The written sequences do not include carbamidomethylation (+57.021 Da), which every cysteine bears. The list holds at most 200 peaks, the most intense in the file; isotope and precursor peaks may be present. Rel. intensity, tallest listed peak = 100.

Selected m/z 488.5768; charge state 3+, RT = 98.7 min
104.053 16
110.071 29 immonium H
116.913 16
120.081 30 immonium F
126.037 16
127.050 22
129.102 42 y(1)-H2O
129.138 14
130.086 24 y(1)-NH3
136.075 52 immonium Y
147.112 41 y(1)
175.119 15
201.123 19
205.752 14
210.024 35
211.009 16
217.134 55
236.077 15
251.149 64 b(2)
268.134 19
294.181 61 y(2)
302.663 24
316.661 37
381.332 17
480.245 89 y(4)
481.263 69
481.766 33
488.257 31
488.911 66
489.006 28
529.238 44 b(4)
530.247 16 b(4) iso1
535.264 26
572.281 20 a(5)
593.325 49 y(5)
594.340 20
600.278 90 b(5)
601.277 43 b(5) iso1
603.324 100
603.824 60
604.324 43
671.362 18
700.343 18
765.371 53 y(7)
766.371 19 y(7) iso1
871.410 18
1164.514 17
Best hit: LHYDAVGDIGEFK (99%)
Elemental formula: C67H98N16O21; Theoretical neutral mass: 1462.7092 Da; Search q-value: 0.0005; Precursor neutral mass: 1462.709 Da; Order taken from the database: L1-H2, Y3-D4, G7-D8, G10-E11

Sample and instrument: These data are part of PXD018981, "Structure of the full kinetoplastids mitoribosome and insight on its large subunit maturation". Species listed for the study: Leishmania tarentolae and Trypanosoma cruzi cruzi. Digestion: trypsin. Mass spectrometer used: Q Exactive.